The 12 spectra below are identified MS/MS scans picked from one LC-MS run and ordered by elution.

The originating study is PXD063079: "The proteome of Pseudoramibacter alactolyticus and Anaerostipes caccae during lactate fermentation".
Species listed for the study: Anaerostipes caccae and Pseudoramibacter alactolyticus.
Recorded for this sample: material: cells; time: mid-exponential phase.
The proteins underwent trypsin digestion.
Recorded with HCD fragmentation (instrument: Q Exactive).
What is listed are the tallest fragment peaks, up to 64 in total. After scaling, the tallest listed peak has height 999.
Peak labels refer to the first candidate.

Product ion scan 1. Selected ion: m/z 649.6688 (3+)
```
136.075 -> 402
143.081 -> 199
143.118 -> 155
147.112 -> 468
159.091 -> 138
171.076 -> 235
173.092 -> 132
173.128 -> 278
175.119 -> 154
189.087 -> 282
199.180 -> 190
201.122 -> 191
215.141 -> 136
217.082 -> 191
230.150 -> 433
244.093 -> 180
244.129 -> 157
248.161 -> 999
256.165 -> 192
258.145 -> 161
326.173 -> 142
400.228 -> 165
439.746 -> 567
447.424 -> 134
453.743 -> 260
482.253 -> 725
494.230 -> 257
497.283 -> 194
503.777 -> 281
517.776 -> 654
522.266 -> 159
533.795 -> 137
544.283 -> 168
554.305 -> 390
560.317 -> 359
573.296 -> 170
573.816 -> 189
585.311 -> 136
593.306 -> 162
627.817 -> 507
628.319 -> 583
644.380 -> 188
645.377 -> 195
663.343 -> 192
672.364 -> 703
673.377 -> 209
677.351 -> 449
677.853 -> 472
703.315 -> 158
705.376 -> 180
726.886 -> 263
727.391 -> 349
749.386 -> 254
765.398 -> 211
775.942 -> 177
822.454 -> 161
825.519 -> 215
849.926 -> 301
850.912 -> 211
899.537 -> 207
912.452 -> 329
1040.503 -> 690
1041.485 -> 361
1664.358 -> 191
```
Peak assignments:
147.112,y1+
248.161,y2+
494.230,y4+
593.306,y5+
749.386,y7+
912.452,y8+
1040.503,y10+
765.398,y14++
217.082,b2+
573.296,b5+
672.364,b6+
453.743,b8++
482.253,b9++
517.776,b10++
627.817,b12++
677.351,b13++
726.886,b14++
849.926,b16++
230.150,y2-H2O+
173.092,y3-H2O++
189.087,a2+
173.128,int(SL-CO)
201.122,int(SL)
256.165,int(GVV)
136.075,immonium Y
628.319,b12++ 13C
677.853,b13++ 13C
727.391,b14++ 13C
Candidates:
#1 DTSLRVPHGAYGVVMDTK picked at isotope +1 (confidence 99%)
Matched intensity: 60% | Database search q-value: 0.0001 | Source protein: DNA-directed RNA polymerase subunit beta (rpoB, B0MHE5) | Residues the ladder does not order: D1-T2, S3-L4, P7-H8, M15-D16

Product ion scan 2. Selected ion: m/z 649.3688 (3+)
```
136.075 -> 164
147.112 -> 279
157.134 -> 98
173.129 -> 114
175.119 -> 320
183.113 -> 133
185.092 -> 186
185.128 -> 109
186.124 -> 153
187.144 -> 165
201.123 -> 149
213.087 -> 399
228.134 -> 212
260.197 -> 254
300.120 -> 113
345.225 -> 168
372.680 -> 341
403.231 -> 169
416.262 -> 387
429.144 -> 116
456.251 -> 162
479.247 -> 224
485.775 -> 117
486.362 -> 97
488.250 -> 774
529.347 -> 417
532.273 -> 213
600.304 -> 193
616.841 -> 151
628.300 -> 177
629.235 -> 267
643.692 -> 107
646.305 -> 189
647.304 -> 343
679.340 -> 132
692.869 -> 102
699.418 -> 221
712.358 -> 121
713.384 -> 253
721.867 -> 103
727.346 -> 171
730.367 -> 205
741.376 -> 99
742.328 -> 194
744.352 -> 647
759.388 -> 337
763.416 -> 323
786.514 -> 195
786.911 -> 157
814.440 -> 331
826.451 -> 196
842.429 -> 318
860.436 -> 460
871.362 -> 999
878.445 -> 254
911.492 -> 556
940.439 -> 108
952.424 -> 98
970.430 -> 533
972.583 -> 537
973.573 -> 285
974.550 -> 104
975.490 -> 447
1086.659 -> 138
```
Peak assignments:
147.112,y1+
260.197,y2+
187.144,y3++
486.362,y4+
786.514,y7+
186.124,b2+
646.305,b6+
759.388,b7+
860.436,b8+
730.367,b14++
786.911,b15++
628.300,b6-H2O+
741.376,b7-H2O+
842.429,b8-H2O+
647.304,b6+ 13C
Candidates:
#1 KGEETTLTIGEGKDLIIK picked at isotope +1 (confidence 99%)
Matched intensity: 21% | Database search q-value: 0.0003 | Source protein: Pyruvate carboxylase (pyc, B0MJ44) | Residues the ladder does not order: K1-G2, E3-T6, I9-E11, G12-D14

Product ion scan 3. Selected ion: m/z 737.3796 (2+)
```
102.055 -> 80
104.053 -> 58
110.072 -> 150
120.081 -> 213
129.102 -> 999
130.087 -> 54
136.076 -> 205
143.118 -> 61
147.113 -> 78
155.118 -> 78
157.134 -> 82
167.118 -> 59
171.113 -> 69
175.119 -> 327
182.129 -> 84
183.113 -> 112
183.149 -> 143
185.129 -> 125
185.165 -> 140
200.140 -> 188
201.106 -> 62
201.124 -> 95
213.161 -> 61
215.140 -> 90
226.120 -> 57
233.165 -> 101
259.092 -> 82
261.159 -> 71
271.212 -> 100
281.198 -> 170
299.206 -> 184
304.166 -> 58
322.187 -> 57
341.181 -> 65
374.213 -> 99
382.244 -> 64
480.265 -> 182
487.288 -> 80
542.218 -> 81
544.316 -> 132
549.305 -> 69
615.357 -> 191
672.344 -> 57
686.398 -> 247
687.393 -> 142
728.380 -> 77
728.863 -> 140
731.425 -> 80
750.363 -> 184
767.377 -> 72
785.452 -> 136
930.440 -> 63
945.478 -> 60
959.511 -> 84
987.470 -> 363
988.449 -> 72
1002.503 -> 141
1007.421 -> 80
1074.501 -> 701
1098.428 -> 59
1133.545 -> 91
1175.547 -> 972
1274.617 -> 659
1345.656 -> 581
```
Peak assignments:
175.119,y1+
322.187,y2+
767.377,y5+
930.440,y6+
987.470,y7+
1074.501,y8+
1175.547,y9+
1274.617,y10+
1345.656,y11+
200.140,b2+
299.206,b3+
487.288,b5+
544.316,b6+
750.363,y5-NH3+
182.129,b2-H2O+
183.113,b2-NH3+
281.198,b3-H2O+
382.244,b4-H2O+
271.212,a3+
728.380,p-H2O++
728.863,p-NH3++
143.118,int(AV-CO)
171.113,int(AV)
201.124,int(VT)
233.165,int(LF-CO)
261.159,int(LF)
120.081,immonium F
136.076,immonium Y
Candidates:
#1 KAVTSGYW(diox)NLFR (confidence 90%)
Matched intensity: 58% | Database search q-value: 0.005 | Source protein: Pyruvate:ferredoxin oxidoreductase (nifJ, B0MBA7) | Residues the ladder does not order: W8-L10

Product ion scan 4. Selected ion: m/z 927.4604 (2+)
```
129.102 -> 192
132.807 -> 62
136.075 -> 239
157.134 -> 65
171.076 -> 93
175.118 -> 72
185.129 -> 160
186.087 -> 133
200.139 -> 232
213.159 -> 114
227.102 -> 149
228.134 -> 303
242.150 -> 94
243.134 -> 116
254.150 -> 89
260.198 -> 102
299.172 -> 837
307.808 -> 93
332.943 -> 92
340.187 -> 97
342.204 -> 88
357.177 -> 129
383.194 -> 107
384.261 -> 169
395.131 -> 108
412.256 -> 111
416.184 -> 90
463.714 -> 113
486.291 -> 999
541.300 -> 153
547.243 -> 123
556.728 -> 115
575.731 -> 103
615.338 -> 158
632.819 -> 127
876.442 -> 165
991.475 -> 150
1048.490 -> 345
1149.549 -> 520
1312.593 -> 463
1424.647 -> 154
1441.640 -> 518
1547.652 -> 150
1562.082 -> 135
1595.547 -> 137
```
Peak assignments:
260.198,y2+
486.291,y4+
615.338,y5+
876.442,y7+
991.475,y8+
1048.490,y9+
1149.549,y10+
1312.593,y11+
1441.640,y12+
185.129,b2+
299.172,b3+
412.256,b4+
541.300,b5+
129.102,y1-H2O+
1424.647,y12-NH3+
157.134,a2+
384.261,a4+
186.087,int(AN)
200.139,int(NI-CO)
227.102,int(EP)
228.134,int(NI)
243.134,int(IE)
340.187,int(PEI)
357.177,int(NIE)
136.075,immonium Y
Candidates:
#1 LANIEYTGDNFEPEIK picked at isotope +1 (confidence 99%)
Matched intensity: 76% | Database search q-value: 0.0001 | Source protein: Thiamine pyrophosphate enzyme, central domain protein (ANACAC_03486, B0MIN1) | Residues the ladder does not order: L1-A2, N10-F11, P13-E14, I15-K16

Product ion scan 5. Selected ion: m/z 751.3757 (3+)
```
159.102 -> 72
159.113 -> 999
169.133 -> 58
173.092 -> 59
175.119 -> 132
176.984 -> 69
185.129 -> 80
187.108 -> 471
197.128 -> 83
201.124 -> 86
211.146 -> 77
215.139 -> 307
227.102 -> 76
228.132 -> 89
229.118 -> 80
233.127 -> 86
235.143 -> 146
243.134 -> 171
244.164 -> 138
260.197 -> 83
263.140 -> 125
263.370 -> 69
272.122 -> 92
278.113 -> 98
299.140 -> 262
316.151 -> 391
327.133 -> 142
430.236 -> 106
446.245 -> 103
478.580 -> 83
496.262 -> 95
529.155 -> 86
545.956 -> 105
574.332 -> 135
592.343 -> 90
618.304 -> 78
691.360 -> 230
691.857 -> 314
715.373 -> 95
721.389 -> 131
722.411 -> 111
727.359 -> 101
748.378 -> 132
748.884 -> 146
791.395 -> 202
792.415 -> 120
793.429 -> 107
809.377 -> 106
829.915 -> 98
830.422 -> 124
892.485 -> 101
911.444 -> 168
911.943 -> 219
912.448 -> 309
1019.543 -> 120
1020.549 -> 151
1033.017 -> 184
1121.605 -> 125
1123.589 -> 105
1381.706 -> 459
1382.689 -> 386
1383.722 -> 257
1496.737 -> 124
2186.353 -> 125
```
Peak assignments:
260.197,y2+
791.395,y6+
1020.549,y8+
1121.605,y9+
1381.706,y11+
691.360,y11++
748.378,y12++
829.915,y13++
911.444,y14++
187.108,b2+
316.151,b3+
159.113,a2+
691.857,y11++ 13C
748.884,y12++ 13C
830.422,y13++ 13C
911.943,y14++ 13C
912.448,y14++ 13C2
Candidates:
#1 SVEIYYNPYTTKLEC(cam)EIK picked at isotope +2 (confidence 99%)
Matched intensity: 45% | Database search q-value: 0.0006 | Source protein: CRISPR-associated protein, CT1132 family (ANACAC_00044, B0M917) | Residues the ladder does not order: S1-V2, P8-Y9, T11-K12, L13-E16, I17-K18

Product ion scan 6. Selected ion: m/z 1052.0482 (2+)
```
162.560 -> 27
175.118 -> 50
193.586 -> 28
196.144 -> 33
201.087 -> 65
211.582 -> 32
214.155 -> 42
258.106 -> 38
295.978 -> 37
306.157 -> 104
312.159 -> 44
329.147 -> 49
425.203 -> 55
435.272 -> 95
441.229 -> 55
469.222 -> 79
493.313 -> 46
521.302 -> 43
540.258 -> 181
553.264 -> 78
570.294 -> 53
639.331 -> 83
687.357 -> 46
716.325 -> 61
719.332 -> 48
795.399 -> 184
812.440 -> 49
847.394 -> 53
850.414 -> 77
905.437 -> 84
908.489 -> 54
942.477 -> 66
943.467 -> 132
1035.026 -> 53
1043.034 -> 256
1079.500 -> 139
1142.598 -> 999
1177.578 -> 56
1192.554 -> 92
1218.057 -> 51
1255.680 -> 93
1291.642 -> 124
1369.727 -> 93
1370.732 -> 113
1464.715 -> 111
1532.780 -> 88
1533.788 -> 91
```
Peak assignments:
175.118,y1+
435.272,y3+
795.399,y7+
908.489,y8+
1142.598,y10+
1255.680,y11+
1369.727,y12+
1532.780,y13+
570.294,b5+
847.394,b7+
425.203,b4-NH3+
553.264,b5-NH3+
716.325,b6-NH3+
942.477,b8-H2O+
1177.578,b10-NH3+
214.155,a2+
1043.034,p-NH3++
201.087,int(AE)
258.106,int(EQ)
329.147,int(AEQ)
1370.732,y12+ 13C
1533.788,y13+ 13C
Candidates:
#1 QIAEQYNIPHISTGDIFR picked at isotope +1 (confidence 90%)
Matched intensity: 60% | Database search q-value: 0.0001 | Source protein: Adenylate kinase (adk, B0MGV8) | Residues the ladder does not order: Q1-Q5, P9-H10, S12-D15, I16-F17

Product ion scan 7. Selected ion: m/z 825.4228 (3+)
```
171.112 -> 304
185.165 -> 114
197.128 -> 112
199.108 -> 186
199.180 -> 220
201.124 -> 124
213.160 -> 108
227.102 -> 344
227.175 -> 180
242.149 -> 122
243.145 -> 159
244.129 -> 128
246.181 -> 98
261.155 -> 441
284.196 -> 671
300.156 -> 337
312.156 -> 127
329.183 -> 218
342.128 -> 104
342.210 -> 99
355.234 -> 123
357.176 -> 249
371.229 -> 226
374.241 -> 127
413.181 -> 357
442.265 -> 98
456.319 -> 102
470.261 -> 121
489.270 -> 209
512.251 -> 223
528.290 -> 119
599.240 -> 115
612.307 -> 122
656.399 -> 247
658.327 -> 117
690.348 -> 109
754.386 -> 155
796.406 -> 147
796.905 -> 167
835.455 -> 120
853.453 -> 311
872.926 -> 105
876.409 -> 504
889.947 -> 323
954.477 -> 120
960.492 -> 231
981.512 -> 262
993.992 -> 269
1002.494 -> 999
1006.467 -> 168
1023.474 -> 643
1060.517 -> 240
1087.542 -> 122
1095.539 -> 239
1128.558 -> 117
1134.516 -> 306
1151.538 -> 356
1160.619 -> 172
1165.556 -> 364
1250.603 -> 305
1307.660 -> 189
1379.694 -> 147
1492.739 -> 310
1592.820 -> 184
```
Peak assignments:
261.155,y2+
374.241,y3+
489.270,y4+
876.409,y8+
1023.474,y9+
1151.538,y10+
1250.603,y11+
1492.739,y13+
796.406,y14++
1002.494,y17++
171.112,b2+
284.196,b3+
355.234,b4+
470.261,b5+
981.512,b9+
1095.539,b10+
243.145,y2-H2O+
244.129,y2-NH3+
1134.516,y10-NH3+
993.992,y17-NH3++
442.265,a5+
199.108,int(PE-CO)
199.180,int(LI-CO)
227.102,int(PE)
227.175,int(LI)
300.156,int(IAD)
342.128,int(DPE)
413.181,int(PEW)
512.251,int(PEWV)
528.290,int(WVNK)
754.386,int(PEWVNK)
796.905,y14++ 13C
Candidates:
#1 GLIADPEWVNKVQFGNTDDINK picked at isotope +1 (confidence 99%)
Matched intensity: 63% | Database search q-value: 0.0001 | Source protein: Pyridine nucleotide-disulfide oxidoreductase (ANACAC_01731, B0MDT8) | Residues the ladder does not order: G1-L2, P6-W8, G15-D18, N21-K22

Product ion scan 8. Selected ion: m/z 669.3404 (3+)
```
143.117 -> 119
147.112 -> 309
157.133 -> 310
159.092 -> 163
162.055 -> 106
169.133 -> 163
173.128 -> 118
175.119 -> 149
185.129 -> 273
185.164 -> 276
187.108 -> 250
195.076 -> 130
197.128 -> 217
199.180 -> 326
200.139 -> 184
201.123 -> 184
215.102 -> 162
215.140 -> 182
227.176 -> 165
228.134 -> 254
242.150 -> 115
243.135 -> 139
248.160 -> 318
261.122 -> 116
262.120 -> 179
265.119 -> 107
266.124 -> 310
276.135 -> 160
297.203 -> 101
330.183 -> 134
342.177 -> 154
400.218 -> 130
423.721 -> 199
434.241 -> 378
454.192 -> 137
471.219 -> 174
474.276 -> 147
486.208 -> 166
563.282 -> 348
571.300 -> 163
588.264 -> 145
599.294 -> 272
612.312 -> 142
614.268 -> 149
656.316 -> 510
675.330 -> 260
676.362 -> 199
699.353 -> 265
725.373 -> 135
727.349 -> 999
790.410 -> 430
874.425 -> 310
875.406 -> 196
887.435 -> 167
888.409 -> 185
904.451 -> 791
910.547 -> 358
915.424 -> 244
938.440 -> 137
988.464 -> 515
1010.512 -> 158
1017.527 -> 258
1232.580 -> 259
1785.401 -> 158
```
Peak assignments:
147.112,y1+
248.160,y2+
434.241,y3+
563.282,y4+
676.362,y5+
790.410,y6+
904.451,y7+
1017.527,y8+
266.124,b3+
486.208,b5+
599.294,b6+
656.316,b7+
727.349,b8+
874.425,b9+
988.464,b10+
887.435,y7-NH3+
571.300,a6+
699.353,a8+
200.139,int(NI-CO)
215.140,int(LE-CO)
228.134,int(NI)
242.150,int(IGA)
243.135,int(LE)
262.120,int(FN)
276.135,int(GAF)
342.177,int(NIN)
471.219,int(NNLE)
159.092,immonium W
Candidates:
#1 AGHYGIGAFNINNLEWTK picked at isotope +1 (confidence 99%)
Matched intensity: 56% | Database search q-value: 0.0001 | Source protein: Fructose-1,6-bisphosphate aldolase, class II (fba, E6MI11) | Residues the ladder does not order: A1-H3, Y4-G5

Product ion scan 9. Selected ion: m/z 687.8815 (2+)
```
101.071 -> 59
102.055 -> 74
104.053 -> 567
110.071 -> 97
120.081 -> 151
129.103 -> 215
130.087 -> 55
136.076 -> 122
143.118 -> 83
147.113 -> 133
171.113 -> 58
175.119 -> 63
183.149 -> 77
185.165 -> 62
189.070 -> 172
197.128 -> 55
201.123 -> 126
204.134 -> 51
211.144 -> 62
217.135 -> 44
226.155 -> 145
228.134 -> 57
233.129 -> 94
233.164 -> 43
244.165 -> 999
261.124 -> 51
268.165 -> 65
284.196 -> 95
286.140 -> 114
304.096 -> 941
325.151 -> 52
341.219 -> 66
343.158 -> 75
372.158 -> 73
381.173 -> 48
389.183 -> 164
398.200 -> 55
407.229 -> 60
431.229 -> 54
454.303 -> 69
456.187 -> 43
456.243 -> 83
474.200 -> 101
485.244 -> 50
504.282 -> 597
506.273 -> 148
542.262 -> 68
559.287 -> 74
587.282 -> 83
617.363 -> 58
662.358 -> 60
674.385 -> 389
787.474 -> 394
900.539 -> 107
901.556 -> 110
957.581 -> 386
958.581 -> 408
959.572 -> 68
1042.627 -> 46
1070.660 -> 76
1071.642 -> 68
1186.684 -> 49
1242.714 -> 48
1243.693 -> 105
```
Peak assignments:
147.113,y1+
244.165,y2+
407.229,y3+
504.282,y4+
617.363,y5+
674.385,y6+
787.474,y7+
900.539,y8+
957.581,y9+
1070.660,y10+
1242.714,y12+
189.070,b2+
304.096,b3+
474.200,b5+
587.282,b6+
129.103,y1-H2O+
130.087,y1-NH3+
226.155,y2-H2O+
456.187,b5-H2O+
143.118,int(LG-CO)
171.113,int(LG)
183.149,int(LP-CO)
211.144,int(LP)
233.129,int(PY-CO)
261.124,int(PY)
268.165,int(GLP)
284.196,int(LGL)
286.140,int(GDL)
341.219,int(GLIG)
431.229,int(GLPY)
104.053,immonium M
136.076,immonium Y
958.581,y9+ 13C
Candidates:
#1 MGDLGLIGLPYPK picked at isotope +1 (confidence 99%)
Matched intensity: 75% | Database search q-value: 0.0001 | Source protein: Acyl-CoA dehydrogenase, C-terminal domain protein (ANACAC_03497, B0MIP2) | Residues the ladder does not order: none

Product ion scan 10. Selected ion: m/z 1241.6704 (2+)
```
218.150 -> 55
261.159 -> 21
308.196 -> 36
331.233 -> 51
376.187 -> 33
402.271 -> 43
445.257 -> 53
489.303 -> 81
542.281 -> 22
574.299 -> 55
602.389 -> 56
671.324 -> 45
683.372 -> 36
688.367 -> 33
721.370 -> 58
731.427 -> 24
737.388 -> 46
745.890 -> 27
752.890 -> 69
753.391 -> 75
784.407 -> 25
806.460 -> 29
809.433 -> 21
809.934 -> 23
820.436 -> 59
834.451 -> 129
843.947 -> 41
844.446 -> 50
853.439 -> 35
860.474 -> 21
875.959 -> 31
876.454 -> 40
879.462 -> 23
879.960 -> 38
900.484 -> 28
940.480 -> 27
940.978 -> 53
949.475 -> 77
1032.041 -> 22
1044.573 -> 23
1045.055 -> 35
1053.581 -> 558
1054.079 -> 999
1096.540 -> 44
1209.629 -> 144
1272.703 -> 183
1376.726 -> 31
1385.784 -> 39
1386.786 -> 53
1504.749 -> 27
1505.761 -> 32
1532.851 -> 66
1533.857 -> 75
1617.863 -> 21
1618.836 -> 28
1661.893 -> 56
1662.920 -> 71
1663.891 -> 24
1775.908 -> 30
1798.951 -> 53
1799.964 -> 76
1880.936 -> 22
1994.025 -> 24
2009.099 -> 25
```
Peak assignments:
218.150,y2+
331.233,y3+
402.271,y4+
489.303,y5+
602.389,y6+
731.427,y7+
860.474,y8+
1272.703,y12+
1385.784,y13+
1532.851,y14+
1661.893,y15+
1798.951,y16+
2009.099,y18+
1053.581,y19++
261.159,b2+
376.187,b3+
683.372,b6+
820.436,b7+
949.475,b8+
1096.540,b9+
1209.629,b10+
875.959,b15++
940.480,b16++
1044.573,y19-H2O++
1045.055,y19-NH3++
745.890,b13-H2O++
308.196,int(PPL)
445.257,int(PPLH)
542.281,int(PTTLE)
574.299,int(PPLHE)
671.324,int(PTTLEE)
721.370,int(PPLHEF)
876.454,b15++ 13C
940.978,b16++ 13C
1054.079,y19++ 13C
1386.786,y13+ 13C
1533.857,y14+ 13C
1799.964,y16+ 13C
Candidates:
#1 FLDPPLHEFLPTTLEEISALAK picked at isotope +1 (confidence 99%)
Matched intensity: 78% | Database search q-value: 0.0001 | Source protein: Pyruvate, phosphate dikinase (ppdK, B0MAG9) | Residues the ladder does not order: F1-L2, P5-L6, P11-L14, A21-K22

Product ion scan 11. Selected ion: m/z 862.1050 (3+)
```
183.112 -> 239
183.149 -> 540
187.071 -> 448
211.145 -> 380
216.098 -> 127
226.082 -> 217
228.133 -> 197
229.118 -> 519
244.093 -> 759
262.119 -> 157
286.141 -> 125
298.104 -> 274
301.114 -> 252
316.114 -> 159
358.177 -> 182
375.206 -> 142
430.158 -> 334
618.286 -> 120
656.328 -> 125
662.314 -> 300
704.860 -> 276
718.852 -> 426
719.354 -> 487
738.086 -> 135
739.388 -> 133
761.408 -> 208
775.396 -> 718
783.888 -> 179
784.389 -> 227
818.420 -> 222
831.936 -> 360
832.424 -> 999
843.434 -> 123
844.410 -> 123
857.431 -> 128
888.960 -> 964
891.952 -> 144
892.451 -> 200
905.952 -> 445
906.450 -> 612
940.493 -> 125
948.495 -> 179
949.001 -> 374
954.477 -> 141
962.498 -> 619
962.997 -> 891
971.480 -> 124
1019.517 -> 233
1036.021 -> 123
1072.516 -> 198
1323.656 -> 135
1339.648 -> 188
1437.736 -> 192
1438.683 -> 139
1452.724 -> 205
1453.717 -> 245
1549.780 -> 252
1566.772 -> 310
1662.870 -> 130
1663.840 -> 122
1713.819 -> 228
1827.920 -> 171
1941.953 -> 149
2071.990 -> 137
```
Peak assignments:
211.145,b2+
844.410,b7+
718.852,b13++
1549.780,b14+
775.396,b14++
1662.870,b15+
831.936,b15++
888.960,b16++
962.498,b17++
229.118,y2-H2O+
286.141,y3-H2O+
183.149,a2+
228.133,int(GGL)
298.104,int(EGE-H2O)
301.114,int(NEG)
316.114,int(EGE)
358.177,int(PPY)
375.206,int(INF)
430.158,int(NEGE)
719.354,b13++ 13C
962.997,b17++ 13C
Candidates:
#1 LPPYMQNILDHGGLINFLNEGEV picked at isotope +1 (confidence 85%)
#2 something else (confidence 15%)
Matched intensity: 44% | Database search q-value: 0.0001 | Source protein: 3-isopropylmalate dehydratase small subunit (leuD, B0MIT7) | Residues the ladder does not order: L1-P2, P3-N7, I8-G13, L18-V23

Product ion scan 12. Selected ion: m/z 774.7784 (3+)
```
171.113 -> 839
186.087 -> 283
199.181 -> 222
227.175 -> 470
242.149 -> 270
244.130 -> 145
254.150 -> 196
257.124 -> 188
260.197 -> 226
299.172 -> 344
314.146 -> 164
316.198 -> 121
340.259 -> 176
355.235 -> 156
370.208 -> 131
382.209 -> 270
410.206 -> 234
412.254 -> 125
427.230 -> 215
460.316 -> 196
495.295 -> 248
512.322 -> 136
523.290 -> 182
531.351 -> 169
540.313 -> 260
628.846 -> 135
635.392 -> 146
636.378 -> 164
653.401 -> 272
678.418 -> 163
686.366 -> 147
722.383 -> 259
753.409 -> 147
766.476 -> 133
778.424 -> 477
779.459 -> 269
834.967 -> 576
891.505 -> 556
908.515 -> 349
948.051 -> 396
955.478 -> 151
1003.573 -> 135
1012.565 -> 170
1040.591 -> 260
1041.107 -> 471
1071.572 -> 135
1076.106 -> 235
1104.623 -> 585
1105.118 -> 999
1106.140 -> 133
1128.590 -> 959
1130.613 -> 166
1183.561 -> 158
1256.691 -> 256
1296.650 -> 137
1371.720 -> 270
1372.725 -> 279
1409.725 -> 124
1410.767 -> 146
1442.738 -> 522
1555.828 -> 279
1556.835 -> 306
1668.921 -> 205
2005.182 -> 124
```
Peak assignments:
260.197,y2+
460.316,y4+
531.351,y5+
678.418,y6+
779.459,y7+
908.515,y8+
1071.572,y9+
1128.590,y10+
1256.691,y11+
628.846,y11++
1371.720,y12+
686.366,y12++
1442.738,y13+
1555.828,y14+
778.424,y14++
1668.921,y15+
834.967,y15++
891.505,y16++
948.051,y17++
1040.591,y19++
1076.106,y20++
1104.623,y21++
171.113,b2+
242.149,b3+
299.172,b4+
427.230,b5+
540.313,b6+
653.401,b7+
766.476,b8+
1003.573,y18-NH3++
410.206,b5-NH3+
523.290,b6-NH3+
635.392,b7-H2O+
636.378,b7-NH3+
512.322,a6+
186.087,int(GQ)
199.181,int(LL-CO)
227.175,int(LL)
244.130,int(DK)
257.124,int(AGQ)
314.146,int(GAGQ)
340.259,int(LLL)
355.235,int(QLL)
370.208,int(AGQL)
412.254,int(GQLL)
1105.118,y21++ 13C
1372.725,y12+ 13C
1556.835,y14+ 13C
Candidates:
#1 LGAGQLLLLADKGYETFASLIK picked at isotope +1 (confidence 99%)
Matched intensity: 83% | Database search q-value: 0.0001 | Source protein: Histidine biosynthesis bifunctional protein HisIE (hisE, B0MDQ3) | Residues the ladder does not order: S19-L20, I21-K22